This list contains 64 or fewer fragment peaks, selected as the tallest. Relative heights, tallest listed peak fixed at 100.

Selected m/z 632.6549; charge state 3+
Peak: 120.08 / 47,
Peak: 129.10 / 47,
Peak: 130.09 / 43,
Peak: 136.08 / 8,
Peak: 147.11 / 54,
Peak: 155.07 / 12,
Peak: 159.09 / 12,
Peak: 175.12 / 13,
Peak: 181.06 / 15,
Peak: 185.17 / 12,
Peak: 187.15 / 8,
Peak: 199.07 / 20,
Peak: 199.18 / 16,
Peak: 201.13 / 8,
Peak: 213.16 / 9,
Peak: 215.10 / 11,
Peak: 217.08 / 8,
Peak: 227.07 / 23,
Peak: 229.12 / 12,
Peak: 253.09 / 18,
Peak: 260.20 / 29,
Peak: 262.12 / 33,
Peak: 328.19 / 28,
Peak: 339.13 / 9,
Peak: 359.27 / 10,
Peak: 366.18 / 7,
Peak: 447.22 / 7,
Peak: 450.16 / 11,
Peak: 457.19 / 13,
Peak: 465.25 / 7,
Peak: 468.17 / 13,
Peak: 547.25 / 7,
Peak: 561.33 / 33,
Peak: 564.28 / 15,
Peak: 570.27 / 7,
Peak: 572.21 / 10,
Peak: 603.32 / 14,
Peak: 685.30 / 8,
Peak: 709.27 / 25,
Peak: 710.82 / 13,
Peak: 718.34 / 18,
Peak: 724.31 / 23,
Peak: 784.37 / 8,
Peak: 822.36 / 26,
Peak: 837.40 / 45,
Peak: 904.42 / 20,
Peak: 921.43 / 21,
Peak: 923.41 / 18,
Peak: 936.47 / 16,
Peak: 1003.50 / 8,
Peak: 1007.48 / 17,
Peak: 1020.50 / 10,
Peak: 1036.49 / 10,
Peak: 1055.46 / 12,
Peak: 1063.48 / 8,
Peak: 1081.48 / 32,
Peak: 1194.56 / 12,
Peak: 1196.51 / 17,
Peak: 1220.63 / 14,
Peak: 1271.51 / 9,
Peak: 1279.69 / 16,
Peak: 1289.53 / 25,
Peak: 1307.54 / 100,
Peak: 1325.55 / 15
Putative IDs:
#1 EDGTTLHDGFHDLVVLK (confidence 90%)
Chemical formula: C84H130N22O28 | Monoisotopic mass: 1894.9425 Da | Matched intensity: 40% | Backbone bonds with an ion: 5 of 16 | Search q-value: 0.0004 | Protein: Dedicator of cytokinesis protein 2 (DOCK2, Q92608) | Protein positions: 537-553
Fragment ions:
immonium F: 120.08
y1-H2O: 129.10
y1-NH3: 130.09
y1: 147.11
a2: 217.08
b2-H2O: 227.07
y2: 260.20
internal DLV: 328.19
y3: 359.27
internal LHD: 366.18
internal HDGF: 457.19
internal HDLV: 465.25
b13-H2O++: 710.82
b10-H2O: 1055.46
y11: 1279.69
b12-H2O: 1307.54
b12: 1325.55

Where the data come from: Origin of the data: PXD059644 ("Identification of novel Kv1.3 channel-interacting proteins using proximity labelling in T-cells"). The sample comes from Homo sapiens. Recorded for this sample: strain: Jurkat clone E6-1; material: cells; medium: RPMI-1640 with 10% FBS. Digestion enzyme: trypsin. Acquisition instrument: Q Exactive. The software merged each recognised isotope cluster into one peak at charge 1.